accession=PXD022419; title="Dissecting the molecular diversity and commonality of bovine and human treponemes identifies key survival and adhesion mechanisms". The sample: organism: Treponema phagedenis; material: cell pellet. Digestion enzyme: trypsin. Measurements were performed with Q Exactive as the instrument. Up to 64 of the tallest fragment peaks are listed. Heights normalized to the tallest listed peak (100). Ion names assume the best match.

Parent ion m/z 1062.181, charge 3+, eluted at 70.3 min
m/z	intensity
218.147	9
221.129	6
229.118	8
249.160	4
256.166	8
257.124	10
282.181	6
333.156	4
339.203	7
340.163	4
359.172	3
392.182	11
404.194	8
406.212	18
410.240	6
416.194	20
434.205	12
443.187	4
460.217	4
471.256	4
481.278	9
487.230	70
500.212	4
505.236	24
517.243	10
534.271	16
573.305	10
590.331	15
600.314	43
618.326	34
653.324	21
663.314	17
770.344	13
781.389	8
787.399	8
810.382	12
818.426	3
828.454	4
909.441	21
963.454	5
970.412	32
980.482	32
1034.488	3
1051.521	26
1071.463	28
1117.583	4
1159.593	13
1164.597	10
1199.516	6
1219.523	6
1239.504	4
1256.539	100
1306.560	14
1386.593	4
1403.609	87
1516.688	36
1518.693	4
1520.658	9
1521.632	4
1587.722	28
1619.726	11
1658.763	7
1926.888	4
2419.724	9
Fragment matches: 1256.539: y11 | 1403.609: y12 | 487.230: b6-H2O | 600.314: b7-H2O | 1516.688: y13 | 618.326: b7 | 970.412: y8 | 1071.463: y9 | 1587.722: y14 | 505.236: b6 | 416.194: b5-H2O | 406.212: y4 | 663.314: y6 | 534.271: y5 | 590.331: a7 | 810.382: y7 | 434.205: b5 | 517.243: y5-NH3 | 257.124: int. QQ | 218.147: y2 | 481.278: int. PIAGAA | 256.166: int. AAI | 1658.763: y15 | 339.203: int. PIAG | 221.129: a2 | 410.240: int. PIAGA | 282.181: int. AIP | 1199.516: y10 | 1386.593: y12-NH3 | 333.156: int. FGQ | 443.187: int. DQQA | 1239.504: y11-NH3 | 828.454: b9
Assignment: TFGGAAIPIAGAAGDQQAALFGQTC(cam)FEQGMAK
Conf.: 99%
Mods: carbamidomethylation on C25 | Formula: C139H214N38O44S2 | Calculated mass: 3183.5118 Da | Matched intensity: 71% | Cleavages seen: 17 of 31 | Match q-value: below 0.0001 | Order taken from the database: T1-A5, P8-I9, A10-Q17, G29-M30, A31-K32